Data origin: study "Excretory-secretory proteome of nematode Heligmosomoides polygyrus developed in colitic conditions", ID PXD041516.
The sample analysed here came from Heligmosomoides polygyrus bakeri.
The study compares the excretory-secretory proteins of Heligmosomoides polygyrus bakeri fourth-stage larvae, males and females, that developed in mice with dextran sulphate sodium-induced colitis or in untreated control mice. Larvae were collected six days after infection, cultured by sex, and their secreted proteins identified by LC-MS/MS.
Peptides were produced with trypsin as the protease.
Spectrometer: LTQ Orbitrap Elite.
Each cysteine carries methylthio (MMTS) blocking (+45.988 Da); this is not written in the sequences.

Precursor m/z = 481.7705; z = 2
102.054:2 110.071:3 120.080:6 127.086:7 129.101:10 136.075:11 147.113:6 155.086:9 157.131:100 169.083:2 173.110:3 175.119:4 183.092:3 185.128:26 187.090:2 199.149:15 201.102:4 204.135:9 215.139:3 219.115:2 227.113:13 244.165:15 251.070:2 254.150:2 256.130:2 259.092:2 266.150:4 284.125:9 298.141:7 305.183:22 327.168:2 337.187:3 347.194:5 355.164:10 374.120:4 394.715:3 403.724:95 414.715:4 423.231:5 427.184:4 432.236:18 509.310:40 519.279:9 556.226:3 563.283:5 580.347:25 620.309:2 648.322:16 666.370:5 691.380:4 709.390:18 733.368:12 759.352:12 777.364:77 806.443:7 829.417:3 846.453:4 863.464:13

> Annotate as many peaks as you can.
- E immonium, 102.054
- a2, 129.101
- y1, 147.113
- y2, 244.165
- b3, 254.150
- internal APP, 266.150
- internal GPE, 284.125
- internal PEA, 298.141
- internal APPA, 337.187
- internal GPEA, 355.164
- y8-H2O^2, 394.715
- y8^2, 403.724
- y9-H2O^2, 423.231
- y9^2, 432.236
- y5, 509.310
- internal PEAPPA, 563.283
- y6, 580.347
- y7-H2O, 691.380
- y7, 709.390
- y8, 806.443
- y9, 863.464

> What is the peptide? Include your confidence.
VGPEAPPAPK 99%

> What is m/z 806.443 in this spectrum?
m/z 806.443, ion y8, the last 8 residues (PEAPPAPK), charge 1+.

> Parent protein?
Secreted protein (HPBE_LOCUS11368, A0A183FTH2), residues 60 to 69.